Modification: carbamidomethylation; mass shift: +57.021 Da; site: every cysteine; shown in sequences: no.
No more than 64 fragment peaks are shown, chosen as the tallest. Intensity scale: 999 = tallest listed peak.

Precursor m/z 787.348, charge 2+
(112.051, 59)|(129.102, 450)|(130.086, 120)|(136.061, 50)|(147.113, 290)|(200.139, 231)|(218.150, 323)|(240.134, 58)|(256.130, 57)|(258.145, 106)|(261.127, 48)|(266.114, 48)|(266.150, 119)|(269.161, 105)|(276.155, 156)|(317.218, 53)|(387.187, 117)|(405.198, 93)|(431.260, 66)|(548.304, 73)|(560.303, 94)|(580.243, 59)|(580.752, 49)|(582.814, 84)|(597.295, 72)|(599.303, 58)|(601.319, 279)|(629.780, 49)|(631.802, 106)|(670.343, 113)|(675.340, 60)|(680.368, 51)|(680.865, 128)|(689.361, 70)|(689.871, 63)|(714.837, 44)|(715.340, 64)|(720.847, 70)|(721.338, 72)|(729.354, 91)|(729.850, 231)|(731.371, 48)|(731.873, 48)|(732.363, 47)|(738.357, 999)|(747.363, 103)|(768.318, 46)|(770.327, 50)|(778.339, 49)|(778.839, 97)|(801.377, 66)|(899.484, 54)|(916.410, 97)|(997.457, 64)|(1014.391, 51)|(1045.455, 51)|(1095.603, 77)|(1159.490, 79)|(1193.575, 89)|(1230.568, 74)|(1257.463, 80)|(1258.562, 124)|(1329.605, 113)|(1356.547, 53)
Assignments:
y1 +K: 147.113
y2 +A: 218.150
y3 +V: 317.218
y4 +N: 431.260
y5 +E: 560.303
b7: 732.363
b9 +S(ph)D: 1014.391
b11 +EN: 1257.463
b12 +V: 1356.547
y1-18: 129.102
y1-17: 130.086
y2-18: 200.139
b3-18: 256.130
b7-17: 715.340
b8-98: 801.377
b9-98: 916.410
b10-98: 1045.455
b11-98: 1159.490
b12-98: 1258.562
b12-98^2: 629.780
b13-98: 1329.605
precursor-98^2: 738.357
precursor-18^2: 778.339
precursor-17^2: 778.839
Top candidate: SSVSSRQS(ph)DENVAK
Assignment confidence: leaning, 70%
Alternative assignments: SS(ph)VSSRQSDENVAK (doubtful, 5%); SSVS(ph)SRQSDENVAK (doubtful, 5%); SSVSS(ph)RQSDENVAK (doubtful, 5%)

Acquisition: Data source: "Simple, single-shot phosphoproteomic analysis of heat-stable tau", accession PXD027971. Species in the dataset: Macaca mulatta and Rattus norvegicus. Experimental condition: material: dorsolateral prefrontal cortex; time: 15.5 years of age; age group: young; extract: heat-stable fraction, TiO2 phosphopeptide enrichment. Proteins were proteolysed with trypsin. MS used: Q Exactive.